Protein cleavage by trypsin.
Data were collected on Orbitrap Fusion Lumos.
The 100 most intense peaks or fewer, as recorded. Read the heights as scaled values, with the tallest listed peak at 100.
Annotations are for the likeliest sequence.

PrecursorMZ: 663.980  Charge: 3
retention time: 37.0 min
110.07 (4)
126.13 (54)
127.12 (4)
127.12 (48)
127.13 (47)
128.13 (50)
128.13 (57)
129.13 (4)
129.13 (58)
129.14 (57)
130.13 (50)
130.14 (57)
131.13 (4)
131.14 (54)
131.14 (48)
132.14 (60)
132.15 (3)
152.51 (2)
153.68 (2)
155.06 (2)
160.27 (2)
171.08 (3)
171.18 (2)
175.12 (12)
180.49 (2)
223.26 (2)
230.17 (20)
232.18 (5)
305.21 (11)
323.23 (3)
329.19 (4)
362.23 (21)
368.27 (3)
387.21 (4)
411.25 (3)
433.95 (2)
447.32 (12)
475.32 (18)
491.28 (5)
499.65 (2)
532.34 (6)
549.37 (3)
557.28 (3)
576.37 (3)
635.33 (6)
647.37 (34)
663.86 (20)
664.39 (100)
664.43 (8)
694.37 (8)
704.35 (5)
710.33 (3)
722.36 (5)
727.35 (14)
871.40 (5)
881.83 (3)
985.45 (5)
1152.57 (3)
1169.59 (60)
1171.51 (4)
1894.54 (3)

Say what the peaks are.
175.12 y1 +R, 329.19 y3 +GP, 727.35 y7, 871.40 y9 +GS, 985.45 y10 +N, 1171.51 y12 +GE, 362.23 b1 +[TMTpro]-G, 491.28 b2 +E, 635.33 b4 +SG, 722.36 b5 +S, 710.33 y7-NH3, 704.35 b5-H2O, 694.37 a5, 305.21 cleaved tag, 126.13 reporter ion, 127.12 reporter ion, 127.12 reporter ion, 127.13 reporter ion, 128.13 reporter ion, 128.13 reporter ion, 129.13 reporter ion, 129.13 reporter ion, 129.14 reporter ion, 130.13 reporter ion, 130.14 reporter ion, 131.13 reporter ion, 131.14 reporter ion, 131.14 reporter ion, 132.14 reporter ion, 132.15 reporter ion

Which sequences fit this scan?
* [TMTpro]-GESGSPGENGSPGPM[Oxidation]GPR, probability 95%

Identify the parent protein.
Collagen alpha-1(II) chain (Col2a1, P28481), residues 309 to 326.

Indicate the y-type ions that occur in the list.
y1, y3, y7, y9, y10 and y12.